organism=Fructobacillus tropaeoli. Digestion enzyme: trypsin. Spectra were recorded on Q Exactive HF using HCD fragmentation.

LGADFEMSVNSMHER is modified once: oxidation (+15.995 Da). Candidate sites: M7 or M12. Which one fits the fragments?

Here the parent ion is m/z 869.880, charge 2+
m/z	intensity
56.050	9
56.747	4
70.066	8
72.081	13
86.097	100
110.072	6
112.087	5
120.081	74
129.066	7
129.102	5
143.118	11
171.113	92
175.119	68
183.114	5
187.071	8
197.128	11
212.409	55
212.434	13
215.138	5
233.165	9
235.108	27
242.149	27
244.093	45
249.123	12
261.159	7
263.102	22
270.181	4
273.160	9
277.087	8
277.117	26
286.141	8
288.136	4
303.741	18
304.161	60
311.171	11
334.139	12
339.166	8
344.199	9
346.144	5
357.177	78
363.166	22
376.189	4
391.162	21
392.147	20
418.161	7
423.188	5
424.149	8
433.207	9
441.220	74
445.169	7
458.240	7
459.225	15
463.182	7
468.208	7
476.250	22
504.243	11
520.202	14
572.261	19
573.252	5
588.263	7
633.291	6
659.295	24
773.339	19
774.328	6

The site is M7, that is, LGADFEM[Oxidation]SVNSMHER. The ion evidence from y4 at 572.261, y5 at 659.295 and y6 at 773.339 matches a modified M7 and not a modification on M12.

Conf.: 99%
Fragment matches: imm(L/I) 86.097 | b2 171.113 | b4 357.177 | y3 441.220 | imm(F) 120.081 | y1 175.119 | y2 304.161 | GAD internal 244.093 | DF-28 internal 235.108 | b3 242.149 | FE internal 277.117 | y5 659.295 | DF internal 263.102 | a5 476.250 | GADF internal 391.162 | DFE internal 392.147 | y4 572.261 | y6 773.339 | imm(V) 72.081 | ADF internal 334.139 | FE-28 internal 249.123 | b5 504.243 | a2 143.118 | b4-18 339.166 | EM[Oxidation] internal 277.087 | AD internal 187.071 | GA internal 129.066 | ADFE internal 463.182 | b6 633.291 | imm(H) 110.072 | imm(R-17) 112.087